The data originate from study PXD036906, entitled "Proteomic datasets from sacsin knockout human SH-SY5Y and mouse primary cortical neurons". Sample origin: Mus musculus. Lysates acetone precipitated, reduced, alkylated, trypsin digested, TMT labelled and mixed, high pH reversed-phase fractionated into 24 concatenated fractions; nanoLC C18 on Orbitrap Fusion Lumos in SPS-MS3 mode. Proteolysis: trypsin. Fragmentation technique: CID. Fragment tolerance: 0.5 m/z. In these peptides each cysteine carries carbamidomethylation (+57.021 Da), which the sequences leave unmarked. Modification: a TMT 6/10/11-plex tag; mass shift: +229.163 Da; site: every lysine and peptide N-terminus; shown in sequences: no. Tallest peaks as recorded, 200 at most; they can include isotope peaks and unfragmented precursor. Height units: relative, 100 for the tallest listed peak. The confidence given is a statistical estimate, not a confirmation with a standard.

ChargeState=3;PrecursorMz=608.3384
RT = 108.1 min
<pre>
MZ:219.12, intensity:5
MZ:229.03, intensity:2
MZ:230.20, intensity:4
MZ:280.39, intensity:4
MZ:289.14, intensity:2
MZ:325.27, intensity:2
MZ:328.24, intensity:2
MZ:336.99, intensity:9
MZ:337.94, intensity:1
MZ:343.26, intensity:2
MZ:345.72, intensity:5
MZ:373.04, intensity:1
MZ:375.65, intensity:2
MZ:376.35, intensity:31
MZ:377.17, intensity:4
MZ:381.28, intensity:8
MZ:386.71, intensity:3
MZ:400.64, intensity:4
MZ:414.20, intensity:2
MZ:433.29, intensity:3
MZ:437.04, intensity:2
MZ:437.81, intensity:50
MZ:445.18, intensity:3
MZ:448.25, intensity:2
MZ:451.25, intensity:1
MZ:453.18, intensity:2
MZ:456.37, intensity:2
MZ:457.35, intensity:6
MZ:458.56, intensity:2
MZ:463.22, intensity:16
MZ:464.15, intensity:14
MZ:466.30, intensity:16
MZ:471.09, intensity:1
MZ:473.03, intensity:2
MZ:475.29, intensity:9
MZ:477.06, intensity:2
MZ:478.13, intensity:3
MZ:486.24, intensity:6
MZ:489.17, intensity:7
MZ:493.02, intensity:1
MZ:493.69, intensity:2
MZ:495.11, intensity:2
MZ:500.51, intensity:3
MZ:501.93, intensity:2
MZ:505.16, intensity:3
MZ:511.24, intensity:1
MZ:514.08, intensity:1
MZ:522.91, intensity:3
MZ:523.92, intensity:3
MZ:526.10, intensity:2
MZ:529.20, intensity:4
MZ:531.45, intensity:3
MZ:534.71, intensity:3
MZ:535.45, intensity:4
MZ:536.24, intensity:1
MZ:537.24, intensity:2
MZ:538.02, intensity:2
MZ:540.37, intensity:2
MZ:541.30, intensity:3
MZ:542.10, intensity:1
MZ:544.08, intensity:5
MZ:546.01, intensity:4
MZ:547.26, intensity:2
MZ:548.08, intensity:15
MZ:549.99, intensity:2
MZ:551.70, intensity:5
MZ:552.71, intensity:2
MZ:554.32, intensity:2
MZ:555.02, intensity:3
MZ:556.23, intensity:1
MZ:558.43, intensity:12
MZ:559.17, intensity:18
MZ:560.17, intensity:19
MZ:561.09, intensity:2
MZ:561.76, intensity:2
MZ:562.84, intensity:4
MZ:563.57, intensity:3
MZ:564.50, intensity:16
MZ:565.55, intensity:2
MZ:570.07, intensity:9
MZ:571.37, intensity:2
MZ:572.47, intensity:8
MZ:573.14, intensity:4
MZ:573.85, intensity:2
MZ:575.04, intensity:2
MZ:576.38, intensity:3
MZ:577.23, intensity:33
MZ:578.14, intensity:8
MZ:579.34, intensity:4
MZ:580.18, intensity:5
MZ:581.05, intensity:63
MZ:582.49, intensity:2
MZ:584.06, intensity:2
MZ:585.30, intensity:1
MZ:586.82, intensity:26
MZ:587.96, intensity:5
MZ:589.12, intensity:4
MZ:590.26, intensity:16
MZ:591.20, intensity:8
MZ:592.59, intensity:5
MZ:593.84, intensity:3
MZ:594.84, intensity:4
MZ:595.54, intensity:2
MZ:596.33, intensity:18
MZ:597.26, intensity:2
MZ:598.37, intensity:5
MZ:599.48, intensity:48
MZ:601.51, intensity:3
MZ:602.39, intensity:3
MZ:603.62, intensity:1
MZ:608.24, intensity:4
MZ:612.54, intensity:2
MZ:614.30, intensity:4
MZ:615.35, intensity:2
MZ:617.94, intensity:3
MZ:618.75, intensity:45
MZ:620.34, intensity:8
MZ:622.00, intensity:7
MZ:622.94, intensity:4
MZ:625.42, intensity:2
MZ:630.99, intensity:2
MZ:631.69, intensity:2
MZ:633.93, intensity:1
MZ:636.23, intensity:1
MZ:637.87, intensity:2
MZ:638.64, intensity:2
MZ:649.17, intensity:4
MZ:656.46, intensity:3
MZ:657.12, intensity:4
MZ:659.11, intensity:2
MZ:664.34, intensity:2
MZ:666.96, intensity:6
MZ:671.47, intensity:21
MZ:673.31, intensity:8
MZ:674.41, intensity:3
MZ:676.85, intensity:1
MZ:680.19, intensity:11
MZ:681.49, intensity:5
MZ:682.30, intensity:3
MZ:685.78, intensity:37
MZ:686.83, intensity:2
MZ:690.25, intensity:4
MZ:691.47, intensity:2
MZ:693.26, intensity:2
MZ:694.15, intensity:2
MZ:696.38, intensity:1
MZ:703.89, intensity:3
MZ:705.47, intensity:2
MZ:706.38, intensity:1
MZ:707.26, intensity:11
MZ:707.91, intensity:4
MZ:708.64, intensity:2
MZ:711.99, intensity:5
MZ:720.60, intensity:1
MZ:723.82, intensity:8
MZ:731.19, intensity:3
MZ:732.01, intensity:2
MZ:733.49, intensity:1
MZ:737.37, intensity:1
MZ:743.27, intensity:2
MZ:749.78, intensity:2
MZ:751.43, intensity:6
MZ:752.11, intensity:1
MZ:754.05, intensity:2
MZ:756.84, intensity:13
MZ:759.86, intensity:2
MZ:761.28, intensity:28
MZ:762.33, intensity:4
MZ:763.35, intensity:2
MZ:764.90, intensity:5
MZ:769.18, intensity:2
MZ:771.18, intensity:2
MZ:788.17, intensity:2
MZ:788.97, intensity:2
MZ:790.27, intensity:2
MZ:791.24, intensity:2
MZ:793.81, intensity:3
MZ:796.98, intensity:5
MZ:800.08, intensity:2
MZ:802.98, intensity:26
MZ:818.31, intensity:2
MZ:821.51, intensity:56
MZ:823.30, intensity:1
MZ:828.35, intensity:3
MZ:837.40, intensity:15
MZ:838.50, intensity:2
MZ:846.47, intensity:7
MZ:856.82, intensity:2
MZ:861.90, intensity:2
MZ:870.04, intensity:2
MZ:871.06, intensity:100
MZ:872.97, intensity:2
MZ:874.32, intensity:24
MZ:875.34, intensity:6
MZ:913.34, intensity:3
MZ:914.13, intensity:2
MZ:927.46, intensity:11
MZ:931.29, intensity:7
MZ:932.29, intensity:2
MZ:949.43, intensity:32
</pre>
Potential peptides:
- VLTAFLPDSSVSGTSL: probable
Modified residues: only the fixed ones; Formula: C79[13C]4H136N17[15N]O27; Calculated monoisotopic mass: 1821.9927 Da; Error: +0.4 ppm; Explained intensity: 19%; Cleavages seen: 6 of 15; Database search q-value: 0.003; Source protein: Protein furry homolog (Fry, E9Q8I9); Position in protein: 3005-3020; Taxon: Mus musculus; Order not fixed by the main ion series: V1-A4, P7-V11, G13-T14, S15-L16
Annotated peaks:
* 219.12 = y2
* 381.28 = b5²⁺
* 437.81 = b6²⁺
* 596.33 = b4-H2O
* 597.26 = b4-H2O+i
* 614.30 = b4
* 615.35 = b4+i
* 671.47 = b11-H2O²⁺
* 680.19 = b11²⁺
* 723.82 = b12²⁺
* 761.28 = b5
* 762.33 = b5+i
* 802.98 = b14²⁺
* 837.40 = b15-H2O²⁺
* 874.32 = b6
* 875.34 = b6+i
* 949.43 = y10